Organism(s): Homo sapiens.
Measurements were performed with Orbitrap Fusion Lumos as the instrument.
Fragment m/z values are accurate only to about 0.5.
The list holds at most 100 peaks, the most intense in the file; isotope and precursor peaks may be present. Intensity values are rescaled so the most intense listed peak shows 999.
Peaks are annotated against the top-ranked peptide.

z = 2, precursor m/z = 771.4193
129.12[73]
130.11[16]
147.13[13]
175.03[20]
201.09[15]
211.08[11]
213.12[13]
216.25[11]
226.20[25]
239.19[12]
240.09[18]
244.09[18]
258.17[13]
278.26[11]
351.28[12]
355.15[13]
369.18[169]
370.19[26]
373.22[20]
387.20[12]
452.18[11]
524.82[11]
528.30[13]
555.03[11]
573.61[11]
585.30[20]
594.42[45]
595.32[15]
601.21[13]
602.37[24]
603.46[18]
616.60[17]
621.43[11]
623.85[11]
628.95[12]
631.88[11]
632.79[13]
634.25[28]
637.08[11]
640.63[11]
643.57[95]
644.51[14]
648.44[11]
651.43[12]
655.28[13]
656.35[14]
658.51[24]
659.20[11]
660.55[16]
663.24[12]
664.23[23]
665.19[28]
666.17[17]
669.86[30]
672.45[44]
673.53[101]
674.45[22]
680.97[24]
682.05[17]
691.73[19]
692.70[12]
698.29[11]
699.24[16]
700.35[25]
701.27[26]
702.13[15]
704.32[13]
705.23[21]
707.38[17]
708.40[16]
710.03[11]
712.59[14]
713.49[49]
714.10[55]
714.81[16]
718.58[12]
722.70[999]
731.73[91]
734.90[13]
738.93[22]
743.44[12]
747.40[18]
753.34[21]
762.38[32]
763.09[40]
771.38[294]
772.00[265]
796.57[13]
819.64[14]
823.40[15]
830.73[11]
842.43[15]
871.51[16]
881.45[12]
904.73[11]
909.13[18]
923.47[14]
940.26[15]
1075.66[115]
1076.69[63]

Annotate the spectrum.
369.18 y3, 643.57 y11 2+, 594.42 y11-H3PO4 2+, 658.51 y12-H3PO4 2+, 1075.66 b10-H3PO4, 722.70 prec-H3PO4 2+, 762.38 prec-H2O 2+, 370.19 y3 isotope, 1076.69 b10-H3PO4 isotope

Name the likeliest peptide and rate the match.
{"KKPNATRPVT(ph)PPR": 0.95}

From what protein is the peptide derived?
Serine/threonine-protein phosphatase PP1-gamma catalytic subunit (PPP1CC, P36873), residues 302 to 314.

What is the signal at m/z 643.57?
Peak at m/z 643.57, assigned y11 2+: the last 11 residues (PNATRPVTPPR), charge 2+.

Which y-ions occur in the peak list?
y3 and y11.